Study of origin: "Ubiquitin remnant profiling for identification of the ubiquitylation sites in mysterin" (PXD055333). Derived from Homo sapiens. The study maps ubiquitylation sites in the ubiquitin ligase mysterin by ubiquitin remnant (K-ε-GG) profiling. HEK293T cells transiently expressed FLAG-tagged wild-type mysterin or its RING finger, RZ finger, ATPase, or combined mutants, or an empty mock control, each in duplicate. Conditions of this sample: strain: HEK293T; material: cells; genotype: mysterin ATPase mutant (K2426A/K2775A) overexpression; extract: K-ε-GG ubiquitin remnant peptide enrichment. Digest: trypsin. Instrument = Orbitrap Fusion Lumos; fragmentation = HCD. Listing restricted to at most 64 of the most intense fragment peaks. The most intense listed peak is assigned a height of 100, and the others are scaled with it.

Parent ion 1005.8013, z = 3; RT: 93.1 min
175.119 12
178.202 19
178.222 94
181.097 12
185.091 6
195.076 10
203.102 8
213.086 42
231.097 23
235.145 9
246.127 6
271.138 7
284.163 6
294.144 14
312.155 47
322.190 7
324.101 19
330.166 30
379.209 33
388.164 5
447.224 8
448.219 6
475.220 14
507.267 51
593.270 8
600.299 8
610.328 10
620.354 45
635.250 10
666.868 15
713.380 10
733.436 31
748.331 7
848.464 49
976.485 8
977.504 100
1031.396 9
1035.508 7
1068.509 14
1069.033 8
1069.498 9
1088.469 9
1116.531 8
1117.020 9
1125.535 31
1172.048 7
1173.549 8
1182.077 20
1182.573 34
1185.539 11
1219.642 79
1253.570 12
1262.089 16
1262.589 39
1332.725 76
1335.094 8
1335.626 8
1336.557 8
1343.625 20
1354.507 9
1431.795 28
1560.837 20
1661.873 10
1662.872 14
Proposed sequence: ETVYC[Carbamidomethyl]LNDDDETEVLK[GG]EDIIQGFR
Probability: 0.99
Mods: carbamidomethylation on C5 and a diglycine remnant of ubiquitin on K16
Intensity explained: 77%
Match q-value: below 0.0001
Protein: X-ray repair cross-complementing protein 5 (XRCC5, P13010)
Protein positions: 292-315
Taxon: Homo sapiens
Ions assigned:
175.119 12 y1
178.202 19 ?
178.222 94 ?
181.097 12 ?
185.091 6 ?
195.076 10 ?
203.102 8 a2
213.086 42 b2-18
231.097 23 b2
235.145 9 ?
246.127 6 ?
271.138 7 ?
284.163 6 ?
294.144 14 ?
312.155 47 b3-18
322.190 7 y2
324.101 19 int. YC[Carbamidomethyl]
330.166 30 b3
379.209 33 y3
388.164 5 int. C[Carbamidomethyl]LN
447.224 8 ?
448.219 6 ?
475.220 14 b4-18
507.267 51 y4
593.270 8 ?
600.299 8 int. LK[GG]ED
610.328 10 y9(2+)
620.354 45 y5
635.250 10 b5-18
666.868 15 y10(2+)
713.380 10 ?
733.436 31 y6
748.331 7 b6-18
848.464 49 y7
976.485 8 ?
977.504 100 y8
1031.396 9 ?
1035.508 7 ?
1068.509 14 y17(2+)
1069.033 8 ?
1069.498 9 ?
1088.469 9 ?
1116.531 8 y18-18(2+)
1117.020 9 y18-17(2+)
1125.535 31 y18(2+)
1172.048 7 ?
1173.549 8 y19-17(2+)
1182.077 20 y19(2+)
1182.573 34 y19(2+) 13C
1185.539 11 ?
1219.642 79 y9
1253.570 12 y20-17(2+)
1262.089 16 y20(2+)
1262.589 39 y20(2+) 13C
1332.725 76 y10
1335.094 8 y21-17(2+)
1335.626 8 ?
1336.557 8 ?
1343.625 20 y21(2+)
1354.507 9 b11
1431.795 28 y11
1560.837 20 y12
1661.873 10 y13
1662.872 14 y13 13C